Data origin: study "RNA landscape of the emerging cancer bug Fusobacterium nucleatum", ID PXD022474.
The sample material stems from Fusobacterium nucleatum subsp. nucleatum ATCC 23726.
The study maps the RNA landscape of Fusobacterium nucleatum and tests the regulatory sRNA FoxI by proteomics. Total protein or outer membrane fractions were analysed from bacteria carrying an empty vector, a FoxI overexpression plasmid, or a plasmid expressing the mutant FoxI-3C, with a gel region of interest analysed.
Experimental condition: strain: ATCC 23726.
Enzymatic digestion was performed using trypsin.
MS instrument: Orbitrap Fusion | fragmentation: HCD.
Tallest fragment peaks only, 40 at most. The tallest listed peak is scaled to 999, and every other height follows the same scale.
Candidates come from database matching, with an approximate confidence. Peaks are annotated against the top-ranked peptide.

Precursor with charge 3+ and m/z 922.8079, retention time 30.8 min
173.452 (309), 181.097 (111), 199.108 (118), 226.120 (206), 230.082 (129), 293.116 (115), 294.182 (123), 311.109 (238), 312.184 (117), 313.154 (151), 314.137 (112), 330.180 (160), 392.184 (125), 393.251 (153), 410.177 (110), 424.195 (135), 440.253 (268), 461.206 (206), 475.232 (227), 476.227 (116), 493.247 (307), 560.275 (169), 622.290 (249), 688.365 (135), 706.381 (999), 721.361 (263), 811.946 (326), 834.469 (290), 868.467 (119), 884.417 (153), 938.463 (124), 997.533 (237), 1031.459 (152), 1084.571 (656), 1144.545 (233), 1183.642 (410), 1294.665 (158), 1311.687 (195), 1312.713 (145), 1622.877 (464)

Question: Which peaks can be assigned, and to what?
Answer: int PT-H2O 181.10, int PT 199.11, int YE 293.12, int YM(+15.99) 311.11, b(3)-NH3 313.15, int PTD 314.14, b(3) 330.18, int YEV 392.18, y(3) 393.25, int VYM(+15.99) 410.18, int YM(+15.99)L 424.20, int PTLQ 440.25, int PTDF 461.21, b(4)-H2O 475.23, b(4) 493.25, int PTDFV 560.28, b(5) 622.29, y(6)-H2O 688.37, y(6) 706.38, b(6) 721.36, y(14)^2+ 811.95, y(7) 834.47, b(7) 884.42, y(8) 997.53, b(8) 1031.46, y(9) 1084.57, b(9) 1144.55, y(10) 1183.64, y(11)-NH3 1294.67, y(11) 1311.69, y(14) 1622.88

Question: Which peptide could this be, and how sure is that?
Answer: SNKYEVYM(+15.99)LPTLQVSYKPTDFVK
Match confidence: 99%
Other candidates: none in contention

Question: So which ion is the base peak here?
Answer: m/z 706.381 is labelled y(6), which refers to the last 6 residues (PTDFVK), charge 1+.

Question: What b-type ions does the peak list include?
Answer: b3, b4, b5, b6, b7, b8 and b9.

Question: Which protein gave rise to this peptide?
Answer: Major outer membrane protein (HMPREF0397_1003, D5RCR8), residues 309 to 331.

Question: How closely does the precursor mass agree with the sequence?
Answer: Theoretical m/z = 922.8068, thus error = +1.2 ppm.